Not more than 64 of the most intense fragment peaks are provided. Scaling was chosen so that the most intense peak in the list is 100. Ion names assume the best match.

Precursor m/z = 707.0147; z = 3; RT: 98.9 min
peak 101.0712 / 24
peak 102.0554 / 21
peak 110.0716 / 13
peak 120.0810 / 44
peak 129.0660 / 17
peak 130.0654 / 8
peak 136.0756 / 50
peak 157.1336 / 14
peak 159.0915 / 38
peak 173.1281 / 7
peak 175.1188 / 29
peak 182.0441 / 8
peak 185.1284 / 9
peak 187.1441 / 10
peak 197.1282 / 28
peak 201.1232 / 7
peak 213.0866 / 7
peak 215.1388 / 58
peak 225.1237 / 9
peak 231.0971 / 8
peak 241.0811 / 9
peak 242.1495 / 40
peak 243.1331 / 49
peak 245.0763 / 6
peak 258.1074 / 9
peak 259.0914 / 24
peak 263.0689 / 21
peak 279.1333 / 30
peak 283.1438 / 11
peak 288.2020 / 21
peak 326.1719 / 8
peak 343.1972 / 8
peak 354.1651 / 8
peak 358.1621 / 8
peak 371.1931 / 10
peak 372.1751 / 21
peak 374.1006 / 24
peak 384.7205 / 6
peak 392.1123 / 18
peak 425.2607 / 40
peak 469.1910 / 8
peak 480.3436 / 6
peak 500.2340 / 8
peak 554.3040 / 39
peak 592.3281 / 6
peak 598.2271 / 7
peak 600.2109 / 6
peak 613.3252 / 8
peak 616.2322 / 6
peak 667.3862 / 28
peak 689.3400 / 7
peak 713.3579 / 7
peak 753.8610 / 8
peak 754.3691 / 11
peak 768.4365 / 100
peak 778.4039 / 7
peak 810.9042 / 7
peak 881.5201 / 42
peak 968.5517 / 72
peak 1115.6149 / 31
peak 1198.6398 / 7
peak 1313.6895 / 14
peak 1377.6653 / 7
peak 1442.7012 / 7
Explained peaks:
- 175.1188: y1
- 288.2020: y2
- 425.2607: y3
- 554.3040: y4
- 667.3862: y5
- 768.4365: y6
- 384.7205: y6++
- 881.5201: y7
- 968.5517: y8
- 1115.6149: y9
- 1377.6653: y11
- 689.3400: y11++
- 753.8610: y12++
- 129.0660: b2
- 242.1495: b3
- 371.1931: b4
- 500.2340: b5
- 613.3252: b6
- 1313.6895: y11-CH4SO
- 101.0712: a2
- 343.1972: a4
- 157.1336: int AL-CO
- 173.1281: int SI-CO
- 185.1284: int AL
- 187.1441: int IT-CO
- 197.1282: int IT-H2O
- 201.1232: int SI
- 215.1388: int IT
- 225.1237: int LE-H2O
- 231.0971: int EE-CO
- 241.0811: int EE-H2O
- 243.1331: int LE
- 245.0763: int ED
- 259.0914: int EE
- 263.0689: int DM(+15.99)
- 354.1651: int LEE-H2O
- 358.1621: int IED
- 372.1751: int LEE
- 374.1006: int EDM(+15.99)-H2O
- 392.1123: int EDM(+15.99)
- 102.0554: imm. E
- 110.0716: imm. H
- 120.0810: imm. F
- 754.3691: y12++ iso1
Rank 1: GALEEIEDM(+15.99)FSITLEHLR [0.99]
Modifications: oxidation on M9
Chemical formula: C92H147N23O32S
Monoisotopic mass: 2118.0303 Da
Precursor error: -3.8 ppm
Intensity explained: 80%
Backbone bonds with an ion: 15 of 17
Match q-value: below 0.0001

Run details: The material is from Drosophila melanogaster. Protease for the digest: trypsin. The peptide ions were fragmented by HCD; the mass spectrometer was Q Exactive.